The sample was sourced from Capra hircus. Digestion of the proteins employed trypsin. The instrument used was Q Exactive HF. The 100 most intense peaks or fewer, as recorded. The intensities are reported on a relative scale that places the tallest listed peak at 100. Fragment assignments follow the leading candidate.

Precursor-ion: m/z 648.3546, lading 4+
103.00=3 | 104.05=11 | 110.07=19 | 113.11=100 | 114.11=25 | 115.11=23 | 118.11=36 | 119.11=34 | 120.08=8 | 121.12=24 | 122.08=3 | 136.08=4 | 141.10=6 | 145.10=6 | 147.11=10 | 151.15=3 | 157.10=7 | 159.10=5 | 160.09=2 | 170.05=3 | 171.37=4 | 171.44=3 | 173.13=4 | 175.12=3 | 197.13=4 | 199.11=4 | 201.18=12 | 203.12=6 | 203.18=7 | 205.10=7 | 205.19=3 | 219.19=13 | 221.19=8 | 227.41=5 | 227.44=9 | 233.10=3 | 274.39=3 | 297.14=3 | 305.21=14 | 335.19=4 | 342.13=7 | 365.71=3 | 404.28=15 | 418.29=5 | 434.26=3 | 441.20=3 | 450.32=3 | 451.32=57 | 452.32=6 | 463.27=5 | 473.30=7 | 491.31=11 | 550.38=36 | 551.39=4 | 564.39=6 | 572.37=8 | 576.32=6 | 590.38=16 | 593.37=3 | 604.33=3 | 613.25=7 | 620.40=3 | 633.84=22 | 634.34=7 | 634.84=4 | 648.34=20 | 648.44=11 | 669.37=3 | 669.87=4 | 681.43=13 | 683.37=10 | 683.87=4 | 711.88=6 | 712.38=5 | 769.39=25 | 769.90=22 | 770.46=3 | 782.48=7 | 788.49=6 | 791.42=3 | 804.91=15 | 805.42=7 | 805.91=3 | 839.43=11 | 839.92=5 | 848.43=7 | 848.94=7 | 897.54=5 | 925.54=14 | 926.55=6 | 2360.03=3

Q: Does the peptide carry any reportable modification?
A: Yes, it carries an iTRAQ 8-plex tag on the N-terminus and an iTRAQ 8-plex tag on K19.

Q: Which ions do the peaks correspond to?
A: {"451.32": "y1", "550.38": "y2", "681.43": "y3", "782.48": "y4", "404.28": "b1", "491.31": "b2", "590.38": "b3", "788.49": "b5", "925.54": "b6", "463.27": "b6++", "576.32": "b8++", "633.84": "b9++", "683.37": "b10++", "711.88": "b11++", "769.39": "b12++", "804.91": "b13++", "848.43": "b14++", "604.33": "y9-H2O++", "473.30": "b2-H2O", "572.37": "b3-H2O", "770.46": "b5-H2O", "839.43": "b14-H2O++", "897.54": "a6", "157.10": "int(VG)", "197.13": "int(VP)", "199.11": "int(PT)", "205.10": "int(TM-CO)", "233.10": "int(TM)", "342.13": "int(PED)", "441.20": "int(PEDV)", "104.05": "Imm-M", "110.07": "Imm-H", "305.21": "tag ion", "113.11": "reporter ion", "114.11": "reporter ion", "115.11": "reporter ion", "118.11": "reporter ion", "119.11": "reporter ion", "121.12": "reporter ion", "452.32": "y1 13C", "551.39": "y2 13C", "634.34": "b9++ 13C", "634.84": "b9++ 13C2", "683.87": "b10++ 13C", "712.38": "b11++ 13C", "769.90": "b12++ 13C", "805.42": "b13++ 13C", "839.92": "b14-H2O++ 13C", "926.55": "b6 13C"}

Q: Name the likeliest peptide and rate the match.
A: [iTRAQ8plex]-VSVPTHPEDVGDASLTMVK[iTRAQ8plex]
Probability: 99%

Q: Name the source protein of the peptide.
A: Versican core protein (VCAN, A0A452G645), residues 102 to 120; it is shared, with other genes numbering 1.

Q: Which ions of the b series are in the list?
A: b1, b2, b3, b5, b6, b8, b9, b10, b11, b12, b13 and b14.